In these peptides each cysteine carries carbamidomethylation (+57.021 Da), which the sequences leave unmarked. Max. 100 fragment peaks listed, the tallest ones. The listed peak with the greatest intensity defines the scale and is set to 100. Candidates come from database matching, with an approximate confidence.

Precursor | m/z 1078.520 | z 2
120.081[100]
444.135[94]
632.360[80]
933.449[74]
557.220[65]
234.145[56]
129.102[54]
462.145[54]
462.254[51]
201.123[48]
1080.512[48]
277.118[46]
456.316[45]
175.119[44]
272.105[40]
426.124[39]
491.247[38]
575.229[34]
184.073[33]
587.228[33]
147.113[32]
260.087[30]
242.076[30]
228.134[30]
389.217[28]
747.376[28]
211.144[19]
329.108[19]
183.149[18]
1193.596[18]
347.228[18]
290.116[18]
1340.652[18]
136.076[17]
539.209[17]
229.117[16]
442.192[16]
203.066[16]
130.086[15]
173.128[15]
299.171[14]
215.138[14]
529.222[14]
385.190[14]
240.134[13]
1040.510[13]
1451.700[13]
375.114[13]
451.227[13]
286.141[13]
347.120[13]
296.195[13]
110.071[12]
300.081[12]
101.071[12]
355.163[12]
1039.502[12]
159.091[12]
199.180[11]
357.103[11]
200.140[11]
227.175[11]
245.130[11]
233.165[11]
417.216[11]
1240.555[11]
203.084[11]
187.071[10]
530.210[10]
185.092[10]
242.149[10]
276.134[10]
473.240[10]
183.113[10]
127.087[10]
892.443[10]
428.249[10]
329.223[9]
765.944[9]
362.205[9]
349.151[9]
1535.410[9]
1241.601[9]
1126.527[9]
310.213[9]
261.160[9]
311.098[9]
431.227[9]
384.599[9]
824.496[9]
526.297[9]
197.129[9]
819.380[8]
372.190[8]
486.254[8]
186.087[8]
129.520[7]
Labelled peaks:
imm(Q)	101.071
imm(F)	120.081
y1-H2O	129.102
y1-NH3	130.086
y1	147.113
SI-CO internal	173.128
SI-H2O internal	183.113
GE internal	187.071
II-CO internal	199.180
SI internal	201.123
b2	203.066
II internal	227.175
ID internal	229.117
FL-CO internal	233.165
y2	234.145
SDG-H2O internal	242.076
IQ internal	242.149
SDG internal	260.087
FL internal	261.160
QF internal	276.134
DGI internal	286.141
b3-H2O	300.081
a4	347.120
y3	347.228
b4-H2O	357.103
b4	375.114
IQF internal	389.217
b5-H2O	444.135
b5	462.145
y4	462.254
b6-H2O	557.220
b6	575.229
y6	632.360
y9	933.449
y10	1080.512
y11	1193.596
y13-NH3	1451.700
Call: DSDGSIIQFLFGEDGIDISK
Posterior probability: 99%
Other possibilities: none close
Modified residues: none | Theoretical neutral mass: 2155.0321 Da | Bond coverage: 12 of 19 | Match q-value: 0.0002 | Protein match: DNA-directed RNA polymerase subunit (NCU01638, F5HFM2) | Location: 1067-1086 | Organism: Neurospora crassa | Precursor neutral mass: 2155.025 Da | Order taken from the database: D1-S2, D3-G4, I7-F9, G12-D14, G15-I16

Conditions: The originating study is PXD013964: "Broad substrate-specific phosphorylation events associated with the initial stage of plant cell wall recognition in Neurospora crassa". Sample organism: Neurospora crassa. Sample details: strain: FGSC 2489; genotype: wild type; medium: Vogel's salts, pre-grown on 2% sucrose; treatment: glucomannodextrins; dose: 2 mM; time: 2 minute. Proteolysis was carried out with trypsin. Instrument: Q Exactive.